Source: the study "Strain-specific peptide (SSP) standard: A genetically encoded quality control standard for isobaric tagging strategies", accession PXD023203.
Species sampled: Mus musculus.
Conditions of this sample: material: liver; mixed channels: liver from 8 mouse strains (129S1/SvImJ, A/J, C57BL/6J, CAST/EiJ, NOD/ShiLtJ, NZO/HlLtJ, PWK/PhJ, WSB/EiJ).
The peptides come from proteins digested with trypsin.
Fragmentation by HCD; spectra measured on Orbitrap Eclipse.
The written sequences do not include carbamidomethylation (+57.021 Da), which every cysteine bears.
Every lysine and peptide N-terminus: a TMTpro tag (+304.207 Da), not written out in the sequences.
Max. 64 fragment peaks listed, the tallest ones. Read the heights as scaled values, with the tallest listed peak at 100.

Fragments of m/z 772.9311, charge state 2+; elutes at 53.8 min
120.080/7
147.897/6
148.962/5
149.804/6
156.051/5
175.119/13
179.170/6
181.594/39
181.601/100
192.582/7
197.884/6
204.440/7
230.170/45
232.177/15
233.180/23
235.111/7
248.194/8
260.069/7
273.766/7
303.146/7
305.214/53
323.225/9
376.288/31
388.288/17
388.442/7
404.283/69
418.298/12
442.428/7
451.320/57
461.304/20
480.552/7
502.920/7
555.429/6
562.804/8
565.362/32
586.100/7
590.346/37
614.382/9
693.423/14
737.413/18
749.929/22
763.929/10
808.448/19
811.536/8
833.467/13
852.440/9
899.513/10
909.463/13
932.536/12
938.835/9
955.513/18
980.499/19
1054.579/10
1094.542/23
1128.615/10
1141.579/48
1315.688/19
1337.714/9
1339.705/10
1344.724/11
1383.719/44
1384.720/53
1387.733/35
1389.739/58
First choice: VGEFS[Formyl]GANK
Estimated confidence: fairly confident
Mods: formylation on S5
Calculated monoisotopic mass: 1543.8492 Da
Error: -1.0 ppm
Share of listed intensity explained: 40%
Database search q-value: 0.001
Taxon: Mus musculus
Order not fixed by the main ion series: none
Fragment assignments:
m/z 120.08: Imm-F
m/z 305.21: cleaved tag
m/z 376.29: a1
m/z 404.28: b1
m/z 451.32: y1
m/z 461.30: b2
m/z 565.36: y2
m/z 590.35: b3
m/z 693.42: y4
m/z 737.41: b4
m/z 763.93: precursor-H2O++
m/z 808.45: y5
m/z 852.44: b5
m/z 909.46: b6
m/z 955.51: y6
m/z 980.50: b7
m/z 1094.54: b8
m/z 1141.58: y8